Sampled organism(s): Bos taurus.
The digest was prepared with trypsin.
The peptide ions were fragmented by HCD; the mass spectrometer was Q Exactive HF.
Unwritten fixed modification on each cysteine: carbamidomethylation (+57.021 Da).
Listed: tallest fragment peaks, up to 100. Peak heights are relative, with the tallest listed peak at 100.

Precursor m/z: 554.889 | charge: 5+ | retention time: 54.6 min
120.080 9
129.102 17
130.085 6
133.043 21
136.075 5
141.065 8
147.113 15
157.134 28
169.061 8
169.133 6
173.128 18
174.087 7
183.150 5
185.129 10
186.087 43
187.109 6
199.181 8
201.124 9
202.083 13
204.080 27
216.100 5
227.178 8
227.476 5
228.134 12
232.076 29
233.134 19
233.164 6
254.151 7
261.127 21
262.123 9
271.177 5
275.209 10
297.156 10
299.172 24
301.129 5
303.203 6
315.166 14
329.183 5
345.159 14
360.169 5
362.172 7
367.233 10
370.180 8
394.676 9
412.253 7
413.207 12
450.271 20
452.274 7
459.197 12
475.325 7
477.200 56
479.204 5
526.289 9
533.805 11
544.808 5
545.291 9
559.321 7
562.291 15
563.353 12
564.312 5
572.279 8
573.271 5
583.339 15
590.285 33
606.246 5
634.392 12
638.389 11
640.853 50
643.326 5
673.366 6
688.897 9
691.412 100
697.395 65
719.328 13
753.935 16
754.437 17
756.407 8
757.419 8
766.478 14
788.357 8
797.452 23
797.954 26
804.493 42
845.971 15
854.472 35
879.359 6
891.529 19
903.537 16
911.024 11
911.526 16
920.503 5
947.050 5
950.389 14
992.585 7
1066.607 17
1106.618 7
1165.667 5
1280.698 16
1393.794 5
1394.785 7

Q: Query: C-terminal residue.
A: It is lysine (K).

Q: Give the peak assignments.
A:
* 129.102 = y1-H2O+
* 130.085 = y1-NH3+
* 133.043 = imm C(cam)
* 136.075 = imm Y
* 147.113 = y1+
* 233.134 = a2+
* 261.127 = b2+
* 275.209 = y2+
* 297.156 = int(INS-H2O)
* 299.172 = int(AIN)
* 315.166 = int(INS)
* 345.159 = int(CAI)
* 362.172 = b3+
* 452.274 = y7++
* 459.197 = b4-H2O+
* 475.325 = y4+
* 477.200 = b4+
* 526.289 = b5-CH4SO+
* 533.805 = y8++
* 562.291 = a5+
* 572.279 = b5-H2O+
* 583.339 = y9++
* 590.285 = b5+
* 638.389 = y5+
* 640.853 = y10++
* 697.395 = y11++
* 719.328 = b6+
* 753.935 = y12++
* 754.437 = y12++ isotope
* 766.478 = y6+
* 797.452 = y13++
* 797.954 = y13++ isotope
* 845.971 = y14-NH3++
* 854.472 = y14++
* 879.359 = b7+
* 903.537 = y7+
* 911.024 = y15++
* 911.526 = y15++ isotope
* 950.389 = b8+
* 1066.607 = y8+
* 1165.667 = y9+
* 1280.698 = y10+
* 1393.794 = y11+

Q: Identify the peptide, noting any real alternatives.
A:
- M[Oxidation]LTDLECAINSLIDVYHKYSLKK - high

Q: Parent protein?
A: Protein S100-A8 (S100A8, P28782), residues 1 to 23 (not unique: other genes encoding it, 1).

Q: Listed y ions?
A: y1, y2, y4, y5, y6, y7, y8, y9, y10, y11, y12, y13, y14 and y15.

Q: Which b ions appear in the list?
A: b2, b3, b4, b5, b6, b7 and b8.

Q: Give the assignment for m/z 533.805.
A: m/z 533.805 is identified as y8++, representing the last 8 residues (YHKYSLKK), charge 2+.